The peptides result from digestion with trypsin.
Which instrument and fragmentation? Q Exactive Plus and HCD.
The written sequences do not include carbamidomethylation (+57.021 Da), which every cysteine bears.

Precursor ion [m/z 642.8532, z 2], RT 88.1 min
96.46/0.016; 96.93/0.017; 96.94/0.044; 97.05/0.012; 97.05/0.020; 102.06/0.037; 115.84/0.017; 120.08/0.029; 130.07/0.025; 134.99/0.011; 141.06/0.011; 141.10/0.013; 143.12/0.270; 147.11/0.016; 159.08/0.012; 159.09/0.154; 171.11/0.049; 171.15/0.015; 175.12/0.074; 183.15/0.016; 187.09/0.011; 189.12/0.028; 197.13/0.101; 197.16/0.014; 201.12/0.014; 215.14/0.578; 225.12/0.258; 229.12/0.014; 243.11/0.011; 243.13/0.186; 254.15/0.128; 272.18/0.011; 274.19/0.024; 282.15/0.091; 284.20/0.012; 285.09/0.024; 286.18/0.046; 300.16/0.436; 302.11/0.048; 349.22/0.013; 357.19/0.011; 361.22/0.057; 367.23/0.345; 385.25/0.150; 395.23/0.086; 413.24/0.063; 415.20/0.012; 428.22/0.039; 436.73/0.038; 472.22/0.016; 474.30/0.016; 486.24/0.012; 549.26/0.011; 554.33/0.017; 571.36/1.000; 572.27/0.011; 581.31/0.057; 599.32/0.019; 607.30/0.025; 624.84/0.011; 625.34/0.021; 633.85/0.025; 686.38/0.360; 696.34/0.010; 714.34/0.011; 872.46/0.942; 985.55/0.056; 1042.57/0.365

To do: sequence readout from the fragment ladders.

For precursor m/z 642.8532 and charge 2+: neutral mass 1283.692 Da.

With water plus a proton (19.018) as the starting point, the y ladder from the C-terminus reads:
y1 175.12: +156.10 = R
y2 274.19: +99.07 = V
y3 361.22: +87.03 = S
y4 474.30: +113.08 = L/I
y5 571.36: +97.06 = P
y6 686.38: +115.02 = D
y7 872.46: +186.08 = W
y8 985.55: +113.09 = L/I
y9 1042.57: +57.02 = G
Remaining mass between the last y ion and MH+: 242.13 = a gap that may be E + L/I, or K + N (this step gives no order)

The b series goes from the N-terminus, and its starting value is a proton (1.007):
b2 243.13: +242.12 = a gap that may be E + L/I, or K + N (this step gives no order)
b3 300.16: +57.03 = G
b4 413.24: +113.08 = L/I
b5 599.32: +186.08 = W
b6 714.34: +115.02 = D

Putting the steps together: [242.12 Da]GLWDPLSVR. This is not a full sequence. Read L as L or I.

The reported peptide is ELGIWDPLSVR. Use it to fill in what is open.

Gap 242.12 -> EL (242.127)
Peptide mass: 1283.687 Da (calculated).

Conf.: 0.99
Ion assignments: 102.06 = a1, 143.12 = internal-LG-CO, 159.09 = immonium W, 171.11 = internal-LG, 175.12 = y1, 201.12 = internal-LS, 215.14 = a2, 225.12 = b2-H2O, 243.13 = b2, 274.19 = y2, 282.15 = b3-H2O, 284.20 = internal-LGI, 286.18 = y5 2+, 300.16 = b3, 302.11 = internal-WD, 357.19 = internal-GIW, 361.22 = y3, 385.25 = a4, 395.23 = b4-H2O, 413.24 = b4, 415.20 = internal-IWD, 428.22 = y7-NH3 2+, 436.73 = y7 2+, 472.22 = internal-GIWD, 474.30 = y4, 554.33 = y5-NH3, 571.36 = y5, 581.31 = b5-H2O, 599.32 = b5, 633.85 = p-H2O 2+, 686.38 = y6, 696.34 = b6-H2O, 714.34 = b6, 872.46 = y7, 985.55 = y8, 1042.57 = y9